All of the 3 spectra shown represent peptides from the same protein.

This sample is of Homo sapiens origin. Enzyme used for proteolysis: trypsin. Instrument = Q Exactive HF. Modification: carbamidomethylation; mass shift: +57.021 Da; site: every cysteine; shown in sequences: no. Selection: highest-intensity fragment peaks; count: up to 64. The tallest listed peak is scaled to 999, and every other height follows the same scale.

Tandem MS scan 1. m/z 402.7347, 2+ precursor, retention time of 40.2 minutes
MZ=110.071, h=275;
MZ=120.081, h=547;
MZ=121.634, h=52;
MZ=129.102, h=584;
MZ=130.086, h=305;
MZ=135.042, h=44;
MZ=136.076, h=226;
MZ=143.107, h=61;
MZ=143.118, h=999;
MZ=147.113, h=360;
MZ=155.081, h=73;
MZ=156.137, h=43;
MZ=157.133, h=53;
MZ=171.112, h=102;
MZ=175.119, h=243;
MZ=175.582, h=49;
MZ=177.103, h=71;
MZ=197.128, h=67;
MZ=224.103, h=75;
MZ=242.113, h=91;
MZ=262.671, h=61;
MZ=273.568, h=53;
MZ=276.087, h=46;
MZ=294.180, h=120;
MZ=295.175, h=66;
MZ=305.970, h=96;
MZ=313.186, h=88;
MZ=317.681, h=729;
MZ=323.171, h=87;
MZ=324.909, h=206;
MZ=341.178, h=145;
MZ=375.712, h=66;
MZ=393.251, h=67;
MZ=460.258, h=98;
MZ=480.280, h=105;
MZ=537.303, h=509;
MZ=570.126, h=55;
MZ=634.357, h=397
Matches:
- GIPGSVFK - high, 99%
Peaks accounted for: 120.081 -> immonium F, 129.102 -> y1-H2O, 130.086 -> y1-NH3, 143.118 -> a2, 147.113 -> y1, 155.081 -> int PG, 171.112 -> b2, 224.103 -> int PGS-H2O, 242.113 -> int PGS, 294.180 -> y2, 317.681 -> y6++, 393.251 -> y3, 480.280 -> y4, 537.303 -> y5, 634.357 -> y6

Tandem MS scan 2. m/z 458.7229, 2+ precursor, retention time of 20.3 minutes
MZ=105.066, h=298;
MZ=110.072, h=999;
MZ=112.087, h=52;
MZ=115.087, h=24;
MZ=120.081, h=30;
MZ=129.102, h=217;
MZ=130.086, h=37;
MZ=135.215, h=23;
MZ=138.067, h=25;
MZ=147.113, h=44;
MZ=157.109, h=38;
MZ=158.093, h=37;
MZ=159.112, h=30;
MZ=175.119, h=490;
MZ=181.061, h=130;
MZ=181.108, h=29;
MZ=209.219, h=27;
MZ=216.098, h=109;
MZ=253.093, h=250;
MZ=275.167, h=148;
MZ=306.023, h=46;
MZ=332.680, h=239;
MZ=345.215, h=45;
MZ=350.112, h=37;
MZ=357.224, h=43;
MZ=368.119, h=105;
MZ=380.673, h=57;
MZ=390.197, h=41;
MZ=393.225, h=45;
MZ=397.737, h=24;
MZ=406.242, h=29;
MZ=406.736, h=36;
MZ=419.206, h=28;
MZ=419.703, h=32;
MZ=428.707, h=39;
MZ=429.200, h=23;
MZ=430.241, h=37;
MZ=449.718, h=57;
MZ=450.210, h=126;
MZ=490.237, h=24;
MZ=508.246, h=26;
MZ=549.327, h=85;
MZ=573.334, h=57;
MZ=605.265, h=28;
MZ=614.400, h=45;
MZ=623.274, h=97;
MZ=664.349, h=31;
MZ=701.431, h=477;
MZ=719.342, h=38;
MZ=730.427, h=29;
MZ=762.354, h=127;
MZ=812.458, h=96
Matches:
- HDDFARR - fairly high, 85%
- anything else - very low, 15%
Peaks accounted for: 110.072 -> immonium H, 112.087 -> immonium R-NH3, 120.081 -> immonium F, 157.109 -> y1-H2O, 158.093 -> y1-NH3, 175.119 -> y1, 253.093 -> b2, 275.167 -> y4++, 332.680 -> y5++, 350.112 -> b3-H2O, 368.119 -> b3, 390.197 -> y6++, 449.718 -> prec-H2O++, 450.210 -> prec-NH3++, 490.237 -> int DFAR, 549.327 -> y4, 664.349 -> y5, 762.354 -> y6-NH3

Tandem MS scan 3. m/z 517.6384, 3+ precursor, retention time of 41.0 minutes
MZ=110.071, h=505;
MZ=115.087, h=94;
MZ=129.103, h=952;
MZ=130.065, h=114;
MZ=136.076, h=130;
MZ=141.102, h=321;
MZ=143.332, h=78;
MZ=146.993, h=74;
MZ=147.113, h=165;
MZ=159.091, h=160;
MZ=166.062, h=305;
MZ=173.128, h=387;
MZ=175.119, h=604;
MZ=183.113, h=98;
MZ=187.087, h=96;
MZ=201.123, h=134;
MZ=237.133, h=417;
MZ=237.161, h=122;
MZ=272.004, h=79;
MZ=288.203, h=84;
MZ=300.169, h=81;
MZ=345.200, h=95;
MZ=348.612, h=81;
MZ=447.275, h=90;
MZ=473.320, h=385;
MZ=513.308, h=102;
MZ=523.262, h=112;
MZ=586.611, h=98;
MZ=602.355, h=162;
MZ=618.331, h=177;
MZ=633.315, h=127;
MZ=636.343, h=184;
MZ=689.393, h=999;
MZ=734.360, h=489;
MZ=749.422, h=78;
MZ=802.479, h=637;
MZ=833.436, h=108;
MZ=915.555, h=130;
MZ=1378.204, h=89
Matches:
- VHNATLILSEGLKR - high, 99%
Peaks accounted for: 110.071 -> immonium H, 173.128 -> int LS-CO, 175.119 -> y1, 183.113 -> int LS-H2O, 201.123 -> int LS, 237.133 -> b2, 237.161 -> y4++, 345.200 -> y6++, 473.320 -> y4, 523.262 -> b5, 602.355 -> y5, 618.331 -> b6-H2O, 636.343 -> b6, 689.393 -> y6, 749.422 -> b7, 802.479 -> y7, 915.555 -> y8

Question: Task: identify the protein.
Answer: Glycine dehydrogenase (decarboxylating), mitochondrial (GLDC, P23378).

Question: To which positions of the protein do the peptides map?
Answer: HDDFARR (60-66), VHNATLILSEGLKR (411-424), GIPGSVFK (507-514).

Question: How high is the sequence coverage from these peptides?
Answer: The peptides cover 29 of the 1020 residues, i.e. 3%.